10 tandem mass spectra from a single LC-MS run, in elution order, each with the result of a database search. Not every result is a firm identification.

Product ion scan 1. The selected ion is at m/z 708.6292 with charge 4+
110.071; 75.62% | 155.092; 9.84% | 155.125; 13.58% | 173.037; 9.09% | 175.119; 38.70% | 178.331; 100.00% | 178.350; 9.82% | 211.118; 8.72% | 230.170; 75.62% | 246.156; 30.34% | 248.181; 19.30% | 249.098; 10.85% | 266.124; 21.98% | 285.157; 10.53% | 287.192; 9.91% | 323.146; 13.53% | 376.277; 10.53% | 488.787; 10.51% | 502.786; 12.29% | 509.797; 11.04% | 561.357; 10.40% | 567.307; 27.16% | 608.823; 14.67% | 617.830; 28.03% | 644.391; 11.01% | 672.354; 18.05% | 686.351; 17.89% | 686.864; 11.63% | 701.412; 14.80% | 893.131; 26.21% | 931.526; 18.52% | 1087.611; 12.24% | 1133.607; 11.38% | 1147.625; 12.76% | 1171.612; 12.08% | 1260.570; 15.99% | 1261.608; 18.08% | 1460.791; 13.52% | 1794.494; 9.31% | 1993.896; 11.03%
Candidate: [TMT6plex]-QK[TMT6plex]C[Carbamidomethyl]EETHAELEASQK[TMT6plex]EAR, probability 0.90
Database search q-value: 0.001 | Species: Homo sapiens | Order not shown by the fragments: Q1-E4, A8-L10, A12-E16
Annotated peaks: 110.071 = immonium H; 175.119 = y1; 230.170 = cleaved tag; 246.156 = y2; 502.786 = b4²⁺; 509.797 = y7²⁺; 567.307 = b5²⁺; 608.823 = b6-H2O²⁺; 617.830 = b6²⁺; 644.391 = internal ASQK[TMT6plex]; 686.351 = b7²⁺; 686.864 = y10-NH3²⁺; 1133.607 = b5; 1147.625 = y8; 1460.791 = y11

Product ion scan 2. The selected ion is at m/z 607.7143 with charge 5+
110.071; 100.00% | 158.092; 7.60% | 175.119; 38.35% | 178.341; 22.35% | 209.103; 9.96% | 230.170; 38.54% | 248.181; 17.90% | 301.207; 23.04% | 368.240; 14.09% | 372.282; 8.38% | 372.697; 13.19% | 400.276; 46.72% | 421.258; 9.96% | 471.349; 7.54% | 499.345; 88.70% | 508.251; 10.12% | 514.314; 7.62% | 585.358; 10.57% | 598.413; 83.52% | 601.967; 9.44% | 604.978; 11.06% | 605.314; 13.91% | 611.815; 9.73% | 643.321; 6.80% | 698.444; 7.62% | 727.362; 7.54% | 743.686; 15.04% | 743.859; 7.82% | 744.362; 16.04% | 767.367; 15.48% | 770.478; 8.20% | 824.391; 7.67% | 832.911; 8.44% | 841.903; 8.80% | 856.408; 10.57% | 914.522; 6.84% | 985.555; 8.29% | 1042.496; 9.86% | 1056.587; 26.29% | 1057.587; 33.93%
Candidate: [TMT6plex]-AVVVHAGEDDLGRGGNQASVENGNAGRR, probability 0.90
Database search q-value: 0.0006 | Species: Homo sapiens | Order not shown by the fragments: G7-D9, L11-R13, G14-E21, N22-R27
Annotated peaks: 110.071 = immonium H; 158.092 = y1-NH3; 175.119 = y1; 209.103 = internal HA; 230.170 = cleaved tag; 301.207 = b1; 368.240 = b5²⁺; 372.282 = a2; 372.697 = y7²⁺; 400.276 = b2; 471.349 = a3; 499.345 = b3; 598.413 = b4; 604.978 = y18³⁺; 605.314 = y18³⁺ isotope; 611.815 = b10²⁺; 643.321 = y19³⁺; 727.362 = y7-NH3; 743.686 = y22³⁺; 743.859 = y15²⁺; 767.367 = y23³⁺; 841.903 = y17-NH3²⁺; 856.408 = y8-NH3; 1042.496 = y10-NH3

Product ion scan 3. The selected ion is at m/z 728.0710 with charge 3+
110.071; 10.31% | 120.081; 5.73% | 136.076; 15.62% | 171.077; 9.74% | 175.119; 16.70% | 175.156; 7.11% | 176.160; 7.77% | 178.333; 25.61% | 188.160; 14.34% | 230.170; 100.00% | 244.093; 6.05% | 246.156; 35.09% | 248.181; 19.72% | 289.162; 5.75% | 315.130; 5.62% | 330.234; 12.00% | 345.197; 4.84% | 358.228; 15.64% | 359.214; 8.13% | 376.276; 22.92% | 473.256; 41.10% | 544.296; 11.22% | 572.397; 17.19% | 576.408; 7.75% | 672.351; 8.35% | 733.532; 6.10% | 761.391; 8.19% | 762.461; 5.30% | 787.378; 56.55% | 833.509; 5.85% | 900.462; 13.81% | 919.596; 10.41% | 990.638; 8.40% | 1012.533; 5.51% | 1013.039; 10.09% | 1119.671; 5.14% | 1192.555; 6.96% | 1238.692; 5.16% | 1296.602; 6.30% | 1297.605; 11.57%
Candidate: [TMT6plex]-QDAQDLYEAGEK[TMT6plex]K[TMT6plex], probability 0.99
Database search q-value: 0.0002 | Species: Homo sapiens | Order not shown by the fragments: G10-E11
Annotated peaks: 136.076 = immonium Y; 230.170 = cleaved tag; 315.130 = internal DAQ; 330.234 = a1; 358.228 = b1; 376.276 = y1; 473.256 = b2; 544.296 = b3; 672.351 = b4; 733.532 = y2; 787.378 = b5; 900.462 = b6; 919.596 = y4; 990.638 = y5; 1119.671 = y6; 1192.555 = b8

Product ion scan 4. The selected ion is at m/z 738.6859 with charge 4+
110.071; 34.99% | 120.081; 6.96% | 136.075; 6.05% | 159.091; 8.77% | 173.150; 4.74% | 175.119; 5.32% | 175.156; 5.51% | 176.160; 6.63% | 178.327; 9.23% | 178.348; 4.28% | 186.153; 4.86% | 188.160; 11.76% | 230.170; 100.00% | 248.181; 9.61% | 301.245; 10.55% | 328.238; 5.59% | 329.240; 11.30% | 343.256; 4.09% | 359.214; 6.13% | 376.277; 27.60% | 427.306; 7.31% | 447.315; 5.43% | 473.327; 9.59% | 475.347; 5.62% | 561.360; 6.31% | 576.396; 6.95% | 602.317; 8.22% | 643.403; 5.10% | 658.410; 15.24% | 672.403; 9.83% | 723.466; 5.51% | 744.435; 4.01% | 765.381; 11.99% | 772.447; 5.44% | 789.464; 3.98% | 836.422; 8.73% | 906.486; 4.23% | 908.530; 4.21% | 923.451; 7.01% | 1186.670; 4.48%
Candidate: [TMT6plex]-VSGLGEK[TMT6plex]VDVGK[TMT6plex]DQEFTVK[TMT6plex], probability 0.99
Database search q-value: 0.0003 | Species: Homo sapiens | Order not shown by the fragments: S2-L4, K7-D9, V10-E15
Annotated peaks: 120.081 = immonium F; 230.170 = cleaved tag; 301.245 = a1; 329.240 = b1; 376.277 = y1; 475.347 = y2; 576.396 = y3; 643.403 = b5; 672.403 = b9²⁺; 723.466 = y4; 772.447 = b6; 789.464 = y15³⁺

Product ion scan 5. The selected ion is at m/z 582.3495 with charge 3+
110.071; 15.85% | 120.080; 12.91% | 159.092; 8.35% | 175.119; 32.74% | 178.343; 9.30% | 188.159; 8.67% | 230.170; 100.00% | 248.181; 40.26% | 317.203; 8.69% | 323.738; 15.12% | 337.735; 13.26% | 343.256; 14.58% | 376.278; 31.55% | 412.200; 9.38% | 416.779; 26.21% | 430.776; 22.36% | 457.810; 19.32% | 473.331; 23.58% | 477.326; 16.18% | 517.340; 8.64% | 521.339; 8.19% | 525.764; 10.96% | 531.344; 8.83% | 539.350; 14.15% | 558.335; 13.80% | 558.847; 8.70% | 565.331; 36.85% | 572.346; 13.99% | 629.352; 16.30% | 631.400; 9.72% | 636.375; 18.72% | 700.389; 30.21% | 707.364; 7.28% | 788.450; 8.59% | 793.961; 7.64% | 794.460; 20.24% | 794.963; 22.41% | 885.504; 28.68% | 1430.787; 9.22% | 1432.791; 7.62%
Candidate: [TMT6plex]-SK[TMT6plex]WPWQVSLR, probability 0.99
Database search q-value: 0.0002 | Order not shown by the fragments: V7-L9
Annotated peaks: 159.092 = immonium W; 175.119 = y1; 230.170 = cleaved tag; 317.203 = b1; 337.735 = b2²⁺; 412.200 = internal PWQ; 430.776 = b3²⁺; 572.346 = b5²⁺; 636.375 = b6²⁺; 788.450 = y6; 885.504 = y7

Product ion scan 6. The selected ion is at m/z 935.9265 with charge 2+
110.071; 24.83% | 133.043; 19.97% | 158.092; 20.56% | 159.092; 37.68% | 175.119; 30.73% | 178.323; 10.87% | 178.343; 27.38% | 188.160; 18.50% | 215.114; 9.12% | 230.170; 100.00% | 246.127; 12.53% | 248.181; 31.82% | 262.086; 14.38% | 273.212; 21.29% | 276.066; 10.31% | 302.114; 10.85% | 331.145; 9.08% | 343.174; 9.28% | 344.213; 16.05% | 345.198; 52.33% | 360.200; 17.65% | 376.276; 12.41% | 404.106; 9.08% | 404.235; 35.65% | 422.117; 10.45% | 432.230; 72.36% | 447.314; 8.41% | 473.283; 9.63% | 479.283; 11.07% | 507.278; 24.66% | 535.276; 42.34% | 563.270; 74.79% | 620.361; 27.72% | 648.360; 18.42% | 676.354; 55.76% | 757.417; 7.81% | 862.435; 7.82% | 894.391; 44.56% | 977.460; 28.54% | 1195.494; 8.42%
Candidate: [TMT6plex]-DSMIWDC[Carbamidomethyl]TC[Carbamidomethyl]IGAGR, probability 0.99
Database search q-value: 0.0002 | Species: Homo sapiens | Order not shown by the fragments: C7-C9, G11-G13
Annotated peaks: 133.043 = immonium C(cam); 158.092 = y1-NH3; 159.092 = immonium W; 175.119 = y1; 215.114 = y2-NH3; 230.170 = cleaved tag; 262.086 = internal C[Carbamidomethyl]T; 276.066 = internal DC[Carbamidomethyl]; 302.114 = internal WD; 331.145 = internal C[Carbamidomethyl]IG; 343.174 = y4-NH3; 345.198 = b1; 360.200 = y4; 404.106 = internal C[Carbamidomethyl]TC[Carbamidomethyl]-H2O; 404.235 = a2; 422.117 = internal C[Carbamidomethyl]TC[Carbamidomethyl]; 432.230 = b2; 473.283 = y5; 535.276 = a3; 563.270 = b3; 648.360 = a4; 676.354 = b4; 862.435 = b5; 894.391 = y8; 977.460 = b6; 1195.494 = y10

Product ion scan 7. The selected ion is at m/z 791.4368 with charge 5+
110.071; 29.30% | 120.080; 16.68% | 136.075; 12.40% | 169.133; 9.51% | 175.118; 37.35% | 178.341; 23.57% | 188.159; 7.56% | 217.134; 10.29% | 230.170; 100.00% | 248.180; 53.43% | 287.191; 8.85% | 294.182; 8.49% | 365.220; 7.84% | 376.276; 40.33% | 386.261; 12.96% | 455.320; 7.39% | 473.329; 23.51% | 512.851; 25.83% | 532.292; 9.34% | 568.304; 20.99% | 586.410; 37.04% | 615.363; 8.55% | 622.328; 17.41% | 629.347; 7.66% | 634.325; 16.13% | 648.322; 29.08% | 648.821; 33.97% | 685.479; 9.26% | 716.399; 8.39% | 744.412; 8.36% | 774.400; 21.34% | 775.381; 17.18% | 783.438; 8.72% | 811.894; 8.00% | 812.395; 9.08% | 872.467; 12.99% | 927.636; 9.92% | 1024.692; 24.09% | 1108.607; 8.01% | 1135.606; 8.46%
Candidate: [TMT6plex]-K[TMT6plex]C[Carbamidomethyl]C[Carbamidomethyl]VEC[Carbamidomethyl]PPC[Carbamidomethyl]PAPPVAGPSVFLFPPK[TMT6plex]PK[TMT6plex], probability 0.60; or something unlisted, probability 0.40
Annotated peaks: 120.080 = immonium F; 230.170 = cleaved tag; 294.182 = internal PPV; 365.220 = internal APPV; 376.276 = y1; 455.320 = y2-H2O; 473.329 = y2; 512.851 = y5²⁺; 568.304 = b5²⁺; 648.322 = b6²⁺; 648.821 = b6²⁺ isotope; 927.636 = y4; 1024.692 = y5; 1135.606 = b5

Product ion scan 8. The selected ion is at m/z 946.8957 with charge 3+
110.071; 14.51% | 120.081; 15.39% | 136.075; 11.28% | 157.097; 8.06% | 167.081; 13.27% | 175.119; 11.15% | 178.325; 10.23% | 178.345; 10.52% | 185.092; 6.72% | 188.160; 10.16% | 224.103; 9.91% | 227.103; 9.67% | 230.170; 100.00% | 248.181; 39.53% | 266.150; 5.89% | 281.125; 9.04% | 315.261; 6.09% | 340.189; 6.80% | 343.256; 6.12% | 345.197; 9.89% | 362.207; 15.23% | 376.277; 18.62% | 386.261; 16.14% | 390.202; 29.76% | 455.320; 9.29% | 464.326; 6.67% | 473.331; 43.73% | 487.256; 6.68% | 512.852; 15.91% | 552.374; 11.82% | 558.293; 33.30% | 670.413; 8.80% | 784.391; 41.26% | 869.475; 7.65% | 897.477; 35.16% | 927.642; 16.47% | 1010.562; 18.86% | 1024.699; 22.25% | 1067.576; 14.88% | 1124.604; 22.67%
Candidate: [TMT6plex]-C[Carbamidomethyl]PAPELLGGPSVFLFPPK[TMT6plex]PK[TMT6plex], probability 0.99
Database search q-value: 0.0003 | Order not shown by the fragments: P4-E5, P10-F15, P17-K18
Annotated peaks: 120.081 = immonium F; 157.097 = internal PS-CO; 167.081 = internal PS-H2O; 185.092 = internal PS; 227.103 = internal PE; 230.170 = cleaved tag; 266.150 = internal PAP; 340.189 = internal PEL; 362.207 = a1; 376.277 = y1; 390.202 = b1; 455.320 = y2-H2O; 464.326 = y4²⁺; 473.331 = y2; 487.256 = b2; 512.852 = y5²⁺; 552.374 = internal PPK[TMT6plex]; 558.293 = b3; 784.391 = b5; 869.475 = a6; 897.477 = b6; 927.642 = y4; 1010.562 = b7; 1024.699 = y5; 1067.576 = b8; 1124.604 = b9

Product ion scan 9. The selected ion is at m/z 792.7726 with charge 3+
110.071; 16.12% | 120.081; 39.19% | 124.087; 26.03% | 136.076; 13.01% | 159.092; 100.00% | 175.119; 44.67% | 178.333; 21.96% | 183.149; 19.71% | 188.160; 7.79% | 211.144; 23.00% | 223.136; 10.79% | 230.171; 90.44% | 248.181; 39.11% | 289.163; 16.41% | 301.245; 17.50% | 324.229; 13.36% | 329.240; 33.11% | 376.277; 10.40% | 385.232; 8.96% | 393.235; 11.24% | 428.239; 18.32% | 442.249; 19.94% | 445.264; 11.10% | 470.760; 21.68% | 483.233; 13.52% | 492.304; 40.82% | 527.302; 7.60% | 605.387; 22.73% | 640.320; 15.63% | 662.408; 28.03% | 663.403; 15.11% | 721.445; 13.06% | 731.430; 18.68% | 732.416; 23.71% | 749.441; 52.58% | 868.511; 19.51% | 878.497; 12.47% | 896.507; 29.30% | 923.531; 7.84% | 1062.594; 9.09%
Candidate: [TMT6plex]-VYIGSFWSQPLLVPDNRR, probability 0.90
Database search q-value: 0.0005 | Species: Homo sapiens | Order not shown by the fragments: W7-D15, N16-R17
Annotated peaks: 120.081 = immonium F; 136.076 = immonium Y; 159.092 = immonium W; 175.119 = y1; 183.149 = internal PL-CO; 211.144 = internal PL; 223.136 = y3²⁺; 230.171 = cleaved tag; 301.245 = a1; 324.229 = internal PLL; 329.240 = b1; 428.239 = y3-NH3; 445.264 = y3; 483.233 = internal PDNR; 492.304 = b2; 605.387 = b3; 640.320 = y5-NH3; 662.408 = b4; 721.445 = a5; 731.430 = b5-H2O; 749.441 = b5; 868.511 = a6; 878.497 = b6-H2O; 896.507 = b6

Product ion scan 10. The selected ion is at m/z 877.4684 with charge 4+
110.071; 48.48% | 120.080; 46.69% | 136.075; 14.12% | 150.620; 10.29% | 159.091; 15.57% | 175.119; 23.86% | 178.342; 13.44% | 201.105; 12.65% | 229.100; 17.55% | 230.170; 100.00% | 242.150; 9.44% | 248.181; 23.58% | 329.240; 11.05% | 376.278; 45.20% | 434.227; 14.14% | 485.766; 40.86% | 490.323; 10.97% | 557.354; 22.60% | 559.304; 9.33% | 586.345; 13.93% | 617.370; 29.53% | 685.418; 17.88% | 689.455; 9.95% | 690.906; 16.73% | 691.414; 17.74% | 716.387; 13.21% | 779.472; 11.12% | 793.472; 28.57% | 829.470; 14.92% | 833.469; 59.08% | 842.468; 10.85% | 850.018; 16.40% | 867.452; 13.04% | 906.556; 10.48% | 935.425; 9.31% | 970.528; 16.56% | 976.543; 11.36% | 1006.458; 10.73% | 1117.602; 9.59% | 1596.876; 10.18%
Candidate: [TMT6plex]-VLELDNVK[TMT6plex]SEIIPMFSNLASDEQDSVR, probability 0.90
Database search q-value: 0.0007 | Species: Homo sapiens | Order not shown by the fragments: L2-K8, S9-E10, P13-L18, S20-V26
Annotated peaks: 120.080 = immonium F; 175.119 = y1; 230.170 = cleaved tag; 329.240 = b1; 685.418 = b8²⁺; 793.472 = b10²⁺; 850.018 = b11²⁺; 906.556 = b12²⁺; 935.425 = y8; 1006.458 = y9

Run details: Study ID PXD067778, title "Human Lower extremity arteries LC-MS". Source species: Homo sapiens. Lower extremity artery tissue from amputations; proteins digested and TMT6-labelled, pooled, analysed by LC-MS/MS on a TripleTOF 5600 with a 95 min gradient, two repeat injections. Conditions of this sample: material: lower extremity artery. The peptides come from proteins digested with trypsin. Measured on TripleTOF 5600 (HCD).